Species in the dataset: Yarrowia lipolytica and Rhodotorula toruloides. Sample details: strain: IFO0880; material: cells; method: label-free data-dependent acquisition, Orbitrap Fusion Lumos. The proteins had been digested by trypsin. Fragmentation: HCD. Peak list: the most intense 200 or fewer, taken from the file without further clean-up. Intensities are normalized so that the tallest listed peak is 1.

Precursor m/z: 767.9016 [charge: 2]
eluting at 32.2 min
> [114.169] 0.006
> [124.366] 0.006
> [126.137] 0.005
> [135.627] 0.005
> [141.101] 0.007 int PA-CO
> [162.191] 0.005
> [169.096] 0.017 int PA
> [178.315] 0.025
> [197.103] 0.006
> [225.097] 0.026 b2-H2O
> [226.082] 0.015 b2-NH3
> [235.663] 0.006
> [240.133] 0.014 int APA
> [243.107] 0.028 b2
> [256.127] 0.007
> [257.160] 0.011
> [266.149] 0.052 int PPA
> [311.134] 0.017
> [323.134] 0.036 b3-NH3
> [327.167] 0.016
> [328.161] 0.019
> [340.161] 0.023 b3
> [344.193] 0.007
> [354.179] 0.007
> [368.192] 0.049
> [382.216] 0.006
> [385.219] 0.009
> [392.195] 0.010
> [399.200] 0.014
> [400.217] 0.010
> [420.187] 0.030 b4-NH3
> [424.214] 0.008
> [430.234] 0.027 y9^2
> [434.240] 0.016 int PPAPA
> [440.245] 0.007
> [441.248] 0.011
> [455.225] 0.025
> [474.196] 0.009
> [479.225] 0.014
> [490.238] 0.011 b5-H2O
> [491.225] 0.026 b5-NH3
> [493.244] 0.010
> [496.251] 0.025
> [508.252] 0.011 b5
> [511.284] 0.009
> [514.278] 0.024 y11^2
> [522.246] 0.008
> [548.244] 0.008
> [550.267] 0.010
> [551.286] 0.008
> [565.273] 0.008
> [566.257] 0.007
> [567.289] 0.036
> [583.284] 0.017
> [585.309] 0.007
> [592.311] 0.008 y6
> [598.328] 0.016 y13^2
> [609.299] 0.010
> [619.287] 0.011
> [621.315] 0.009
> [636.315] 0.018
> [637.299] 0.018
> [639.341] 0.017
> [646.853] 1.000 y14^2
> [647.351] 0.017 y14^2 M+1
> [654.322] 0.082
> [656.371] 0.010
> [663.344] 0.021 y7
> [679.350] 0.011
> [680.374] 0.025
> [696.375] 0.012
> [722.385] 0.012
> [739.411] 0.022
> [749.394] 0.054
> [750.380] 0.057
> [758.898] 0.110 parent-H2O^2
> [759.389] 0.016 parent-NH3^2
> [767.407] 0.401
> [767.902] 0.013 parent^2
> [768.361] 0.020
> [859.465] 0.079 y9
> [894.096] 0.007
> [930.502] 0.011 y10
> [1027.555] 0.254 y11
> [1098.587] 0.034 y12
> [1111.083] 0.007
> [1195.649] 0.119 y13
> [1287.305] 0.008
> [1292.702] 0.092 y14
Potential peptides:
- QNPPAPAPVASTSAAR (prob. 90%)
Modifications: none; Theoretical neutral mass: 1533.7900 Da; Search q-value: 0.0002; Taxon: Rhodotorula toruloides; Neutral mass: 1533.789 Da; Order taken from the database: Q1-N2, P8-V9, S11-R16